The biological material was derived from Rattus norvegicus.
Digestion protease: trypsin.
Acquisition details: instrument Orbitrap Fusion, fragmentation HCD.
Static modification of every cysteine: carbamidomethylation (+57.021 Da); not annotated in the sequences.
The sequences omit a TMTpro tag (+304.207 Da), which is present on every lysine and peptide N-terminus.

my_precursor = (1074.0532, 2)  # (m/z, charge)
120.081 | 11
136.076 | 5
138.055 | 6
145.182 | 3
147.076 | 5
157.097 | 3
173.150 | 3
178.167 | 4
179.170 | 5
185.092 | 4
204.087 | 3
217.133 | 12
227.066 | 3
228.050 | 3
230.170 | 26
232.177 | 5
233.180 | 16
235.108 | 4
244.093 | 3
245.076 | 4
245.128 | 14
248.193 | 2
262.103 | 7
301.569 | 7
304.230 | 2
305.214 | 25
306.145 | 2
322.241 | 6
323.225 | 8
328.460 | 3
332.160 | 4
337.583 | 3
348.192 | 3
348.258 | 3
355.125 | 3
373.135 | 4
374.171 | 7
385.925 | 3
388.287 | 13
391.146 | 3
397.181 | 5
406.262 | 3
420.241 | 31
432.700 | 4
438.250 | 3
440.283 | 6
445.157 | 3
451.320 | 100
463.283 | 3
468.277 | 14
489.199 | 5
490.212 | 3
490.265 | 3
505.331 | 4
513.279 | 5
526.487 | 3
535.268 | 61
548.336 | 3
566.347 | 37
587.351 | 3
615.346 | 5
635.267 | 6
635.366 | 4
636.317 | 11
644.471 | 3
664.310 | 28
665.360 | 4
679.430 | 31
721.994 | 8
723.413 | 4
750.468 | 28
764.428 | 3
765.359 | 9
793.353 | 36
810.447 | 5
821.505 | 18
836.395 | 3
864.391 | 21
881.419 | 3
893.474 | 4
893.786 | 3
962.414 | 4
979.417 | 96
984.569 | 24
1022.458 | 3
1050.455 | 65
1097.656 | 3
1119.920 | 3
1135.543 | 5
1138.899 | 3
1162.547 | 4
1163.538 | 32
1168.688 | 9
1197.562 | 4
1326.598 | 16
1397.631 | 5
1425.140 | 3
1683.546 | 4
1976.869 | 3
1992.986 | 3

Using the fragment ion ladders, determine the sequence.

The precursor at m/z 1074.0532 with charge 2+ has a neutral mass of 2146.092 Da.

Beginning at water plus a proton (19.018), read the y ions from the C-terminus:
y1 451.320: +432.302 = K(+304.21)
y2 566.347: +115.027 = D
y3 679.430: +113.083 = L/I
y4 750.468: +71.038 = A
y5 821.505: +71.037 = A
y6 984.569: +163.064 = Y
y7 1097.656: +113.087 = L/I
y8 1168.688: +71.032 = A
Taking the last y ion from MH+ leaves 978.41 = residues not identified by this step

b-ion series, N-terminus onward, starting at 1.007 (a proton):
b1 420.241: +419.234 = D with the terminal +304.21
b2 535.268: +115.027 = D
b3 664.310: +129.042 = E
b4 793.353: +129.043 = E
b5 864.391: +71.038 = A
b6 979.417: +115.026 = D
b7 1050.455: +71.038 = A
b8 1163.538: +113.083 = L/I
b9 1326.598: +163.060 = Y
b10 1397.631: +71.033 = A

For the matched peptide, DDEEADAIYAALDK, the calculated mass is 2146.093 Da. Note that the steps do not separate L from I.

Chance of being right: 0.99
Assignments:
immonium Y	136.076
internal DE-H2O	227.066
internal YA	235.108
internal DE	245.076
tag ion	305.214
internal YAA	306.145
internal AIY	348.192
b1+	420.241
internal DEEA	445.157
y1+	451.320
b2+	535.268
y2-H2O+	548.336
y2+	566.347
a3+	636.317
b3+	664.310
y3+	679.430
y4+	750.468
a4+	765.359
b4+	793.353
y5+	821.505
a5+	836.395
b5+	864.391
b6+	979.417
y6+	984.569
a7+	1022.458
b7+	1050.455
y7+	1097.656
a8+	1135.543
b8+	1163.538
y8+	1168.688
b9+	1326.598
b10+	1397.631